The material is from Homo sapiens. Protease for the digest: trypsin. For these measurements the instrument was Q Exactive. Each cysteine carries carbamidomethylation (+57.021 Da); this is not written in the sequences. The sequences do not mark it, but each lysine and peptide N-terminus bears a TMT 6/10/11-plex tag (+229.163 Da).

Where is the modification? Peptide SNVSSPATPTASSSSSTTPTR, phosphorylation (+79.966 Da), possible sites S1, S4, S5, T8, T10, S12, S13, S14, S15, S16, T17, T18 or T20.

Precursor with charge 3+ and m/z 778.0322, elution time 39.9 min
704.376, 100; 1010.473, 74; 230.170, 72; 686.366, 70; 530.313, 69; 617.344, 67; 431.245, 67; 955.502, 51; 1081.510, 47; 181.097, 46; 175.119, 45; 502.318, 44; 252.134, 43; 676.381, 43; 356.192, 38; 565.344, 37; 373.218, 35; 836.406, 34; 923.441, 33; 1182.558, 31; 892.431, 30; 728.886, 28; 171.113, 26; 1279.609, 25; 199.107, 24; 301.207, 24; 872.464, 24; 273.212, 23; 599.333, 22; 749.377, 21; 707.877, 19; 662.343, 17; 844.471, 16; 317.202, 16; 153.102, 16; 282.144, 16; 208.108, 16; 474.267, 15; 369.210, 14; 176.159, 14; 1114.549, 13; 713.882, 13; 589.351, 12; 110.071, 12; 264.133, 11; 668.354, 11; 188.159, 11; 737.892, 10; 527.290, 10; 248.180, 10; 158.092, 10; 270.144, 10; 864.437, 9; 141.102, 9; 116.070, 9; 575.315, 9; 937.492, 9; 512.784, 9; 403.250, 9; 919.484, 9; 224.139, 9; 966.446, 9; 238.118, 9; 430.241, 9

It sits on T8: SNVSSPAT(+79.97)PTASSSSSTTPTR. The fragment evidence, y12 at 1182.558 and y13 at 1279.609, agrees with T8 but not with T10. Compatible with b5 at 704.376 and b7 at 872.464: T8. Not compatible: S5. The site that agrees with b4 at 617.344, b5 at 704.376 and b7 at 872.464 is T8 and not S4.

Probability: 99%
Peaks accounted for:
- 175.119: y1 +R
- 373.218: y3 +PT
- 474.267: y4 +T
- 575.315: y5 +T
- 662.343: y6 +S
- 749.377: y7 +S
- 836.406: y8 +S
- 923.441: y9 +S
- 1010.473: y10 +S
- 1081.510: y11 +A
- 1182.558: y12 +T
- 1279.609: y13 +P
- 317.202: b1 +S
- 431.245: b2 +N
- 530.313: b3 +V
- 617.344: b4 +S
- 704.376: b5 +S
- 872.464: b7 +PA
- 158.092: y1-NH3
- 356.192: y3-NH3
- 599.333: b4-H2O
- 686.366: b5-H2O
- 955.502: b8-H3PO4
- 403.250: a2
- 502.318: a3
- 589.351: a4
- 676.381: a5
- 844.471: a7
- 171.113: PT-CO internal
- 181.097: PT-H2O internal
- 199.107: PT internal
- 252.134: PTA-H2O internal
- 270.144: PTA internal
- 230.170: intact tag